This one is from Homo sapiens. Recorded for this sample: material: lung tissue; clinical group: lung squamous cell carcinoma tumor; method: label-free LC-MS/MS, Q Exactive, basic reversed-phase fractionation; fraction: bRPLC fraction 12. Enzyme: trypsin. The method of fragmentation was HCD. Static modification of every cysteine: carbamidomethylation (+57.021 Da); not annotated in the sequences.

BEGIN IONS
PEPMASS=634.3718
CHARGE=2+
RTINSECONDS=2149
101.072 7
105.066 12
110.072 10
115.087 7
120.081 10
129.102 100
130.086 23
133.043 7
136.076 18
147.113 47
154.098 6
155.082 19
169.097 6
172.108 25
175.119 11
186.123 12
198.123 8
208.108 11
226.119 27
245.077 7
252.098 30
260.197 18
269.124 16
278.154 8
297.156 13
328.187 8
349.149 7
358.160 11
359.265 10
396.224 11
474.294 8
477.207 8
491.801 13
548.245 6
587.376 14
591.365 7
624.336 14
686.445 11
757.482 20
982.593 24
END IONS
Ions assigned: [(147.113, "y1"), (260.197, "y2"), (359.265, "y3"), (474.294, "y4"), (587.376, "y5"), (686.445, "y6"), (757.482, "y7"), (982.593, "y9"), (491.801, "y9++"), (172.108, "b1"), (129.102, "y1-H2O"), (130.086, "y1-NH3"), (269.124, "b2-NH3"), (297.156, "int. PQA"), (328.187, "int. VLD"), (396.224, "int. PQAV"), (624.336, "int. PQAVLD"), (101.072, "imm Q")]
Peptide call: [Carbamyl]-KNPQAVLDVLK
Confidence: firm
PTMs: carbamylation on the N-terminus; Monoisotopic mass: 1266.7296 Da; Precursor error: -0.4 ppm; Bonds covered: 9 of 10; Order not shown by the fragments: P3-Q4